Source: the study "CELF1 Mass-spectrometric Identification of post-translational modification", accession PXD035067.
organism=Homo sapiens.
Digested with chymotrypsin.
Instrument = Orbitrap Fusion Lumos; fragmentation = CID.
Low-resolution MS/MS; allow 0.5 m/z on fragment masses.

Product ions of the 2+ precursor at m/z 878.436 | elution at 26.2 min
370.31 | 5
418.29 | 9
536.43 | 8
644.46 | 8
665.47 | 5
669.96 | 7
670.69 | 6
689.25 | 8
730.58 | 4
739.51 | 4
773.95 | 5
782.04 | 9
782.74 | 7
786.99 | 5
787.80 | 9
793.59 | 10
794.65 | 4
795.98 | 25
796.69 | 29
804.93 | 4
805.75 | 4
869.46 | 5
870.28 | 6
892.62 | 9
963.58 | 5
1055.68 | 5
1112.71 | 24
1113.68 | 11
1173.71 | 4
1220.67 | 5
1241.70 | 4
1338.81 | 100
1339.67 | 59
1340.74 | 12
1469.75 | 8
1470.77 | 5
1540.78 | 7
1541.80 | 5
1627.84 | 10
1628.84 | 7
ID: KSAMPEGYVQERTIF, probability 99%
Share of listed intensity explained: 75%; Backbone bonds with an ion: 13 of 14; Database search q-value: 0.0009; Neutral mass: 1754.857 Da
Annotated peaks: 418.29 b4; 536.43 y4; 644.46 b6; 665.47 y5; 669.96 y11^2+; 739.51 b13^2+; 793.59 y6; 794.65 y6 isotope; 795.98 b14^2+; 869.46 precursor-H2O^2+; 892.62 y7; 963.58 b9; 1055.68 y8; 1112.71 y9; 1113.68 y9 isotope; 1220.67 b11; 1241.70 y10; 1338.81 y11; 1339.67 y11 isotope; 1469.75 y12; 1470.77 y12 isotope; 1540.78 y13; 1541.80 y13 isotope; 1627.84 y14; 1628.84 y14 isotope